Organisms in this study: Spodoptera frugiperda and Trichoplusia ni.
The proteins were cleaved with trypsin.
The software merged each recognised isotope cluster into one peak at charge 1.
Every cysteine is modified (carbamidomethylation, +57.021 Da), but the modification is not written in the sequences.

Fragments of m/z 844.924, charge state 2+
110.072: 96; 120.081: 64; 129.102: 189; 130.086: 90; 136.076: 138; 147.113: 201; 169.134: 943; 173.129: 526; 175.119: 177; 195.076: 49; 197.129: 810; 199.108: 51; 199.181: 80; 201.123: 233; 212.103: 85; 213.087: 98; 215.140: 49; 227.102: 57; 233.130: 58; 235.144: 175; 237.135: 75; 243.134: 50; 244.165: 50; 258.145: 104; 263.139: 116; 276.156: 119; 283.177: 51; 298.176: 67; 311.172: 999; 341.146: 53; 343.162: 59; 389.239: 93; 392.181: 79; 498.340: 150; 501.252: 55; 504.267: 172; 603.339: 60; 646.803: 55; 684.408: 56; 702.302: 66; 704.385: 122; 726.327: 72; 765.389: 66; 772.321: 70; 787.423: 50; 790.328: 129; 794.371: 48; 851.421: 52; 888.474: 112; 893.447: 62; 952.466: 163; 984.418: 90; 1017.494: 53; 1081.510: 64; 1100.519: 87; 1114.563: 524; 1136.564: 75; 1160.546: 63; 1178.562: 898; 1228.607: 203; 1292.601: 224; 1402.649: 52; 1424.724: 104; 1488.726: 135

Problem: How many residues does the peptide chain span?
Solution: Number of residues: 15.

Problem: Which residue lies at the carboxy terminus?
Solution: Lysine, symbol K.

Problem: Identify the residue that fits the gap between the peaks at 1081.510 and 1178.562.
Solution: A gap of 97.052 fits proline (P), residue mass 97.053.

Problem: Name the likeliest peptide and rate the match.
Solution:
#1 TVPVNPETM(ox)TVDIEK (confidence 0.99)

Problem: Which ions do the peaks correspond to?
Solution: [(147.113, "y1"), (276.156, "y2"), (389.239, "y3"), (504.267, "y4"), (603.339, "y5"), (704.385, "y6"), (851.421, "y7"), (952.466, "y8"), (1081.510, "y9"), (1178.562, "y10"), (1292.601, "y11"), (646.803, "y11++"), (1488.726, "y13"), (201.123, "b2"), (298.176, "b3"), (129.102, "y1-H2O"), (130.086, "y1-NH3"), (258.145, "y2-H2O"), (787.423, "y7-CH4SO"), (1114.563, "y10-CH4SO"), (1160.546, "y10-H2O"), (1228.607, "y11-CH4SO"), (1424.724, "y13-CH4SO"), (173.129, "a2"), (311.172, "internal-PVN"), (341.146, "internal-NPE")]

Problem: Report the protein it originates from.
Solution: sphinganine-1-phosphate aldolase (SFRICE_005339, A0A2H1VXE7, Spodoptera frugiperda), residues 240 to 254; it is shared, with other genes numbering 1.

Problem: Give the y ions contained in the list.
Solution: y1, y2, y3, y4, y5, y6, y7, y8, y9, y10, y11 and y13.

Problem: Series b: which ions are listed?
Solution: b2 and b3.

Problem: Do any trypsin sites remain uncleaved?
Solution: It has none.